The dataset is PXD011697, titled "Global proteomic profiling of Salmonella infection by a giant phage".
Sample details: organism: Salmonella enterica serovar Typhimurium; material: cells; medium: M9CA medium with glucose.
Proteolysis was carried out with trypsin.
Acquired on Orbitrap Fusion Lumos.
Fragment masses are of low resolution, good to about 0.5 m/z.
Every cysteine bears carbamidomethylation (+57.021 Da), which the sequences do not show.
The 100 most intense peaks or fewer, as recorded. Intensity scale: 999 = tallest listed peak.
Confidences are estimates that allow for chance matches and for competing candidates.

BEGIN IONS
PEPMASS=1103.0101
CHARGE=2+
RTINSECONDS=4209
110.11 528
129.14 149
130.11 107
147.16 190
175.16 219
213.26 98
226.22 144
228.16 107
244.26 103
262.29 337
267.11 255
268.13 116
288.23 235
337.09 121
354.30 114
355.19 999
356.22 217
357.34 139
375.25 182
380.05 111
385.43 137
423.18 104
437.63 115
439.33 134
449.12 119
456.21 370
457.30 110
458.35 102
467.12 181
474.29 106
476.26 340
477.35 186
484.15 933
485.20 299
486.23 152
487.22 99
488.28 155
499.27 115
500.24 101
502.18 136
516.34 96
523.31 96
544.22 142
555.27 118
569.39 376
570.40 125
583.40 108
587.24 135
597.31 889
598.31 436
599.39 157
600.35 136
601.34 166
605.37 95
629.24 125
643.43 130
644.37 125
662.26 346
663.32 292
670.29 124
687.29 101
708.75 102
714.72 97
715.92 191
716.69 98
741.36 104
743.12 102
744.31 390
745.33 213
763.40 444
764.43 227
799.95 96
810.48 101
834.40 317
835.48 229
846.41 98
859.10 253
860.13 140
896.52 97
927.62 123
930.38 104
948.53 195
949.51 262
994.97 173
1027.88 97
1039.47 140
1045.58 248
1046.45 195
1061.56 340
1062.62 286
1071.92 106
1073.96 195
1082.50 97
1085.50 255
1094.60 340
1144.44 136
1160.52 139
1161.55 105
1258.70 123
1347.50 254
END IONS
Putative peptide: CGHELFDGEVINATGETLDK
Match probability: 99%
PTMs: only the fixed ones
Chemical formula: C93H145N25O35S
Theoretical neutral mass: 2204.0056 Da
Error: +0.0 ppm
Matched intensity: 45%
Fragment annotation: 355.19: b3, 484.15: b4, 597.31: b5, 110.11: imm(H), 763.40: y7, 598.31: b5 isotope, 744.31: b6, 456.21: a4, 662.26: y6, 476.26: y4, 1061.56: y10, 262.29: y2, 834.40: y8, 485.20: b4 isotope, 1062.62: y10 isotope, 764.43: y7 isotope, 356.22: b3 isotope, 948.53: y9, 147.16: y1, 375.25: y3, 129.14: y1-18, 1160.52: y11, 1144.44: b10, 337.09: b3-18, 1161.55: y11 isotope, 605.37: y5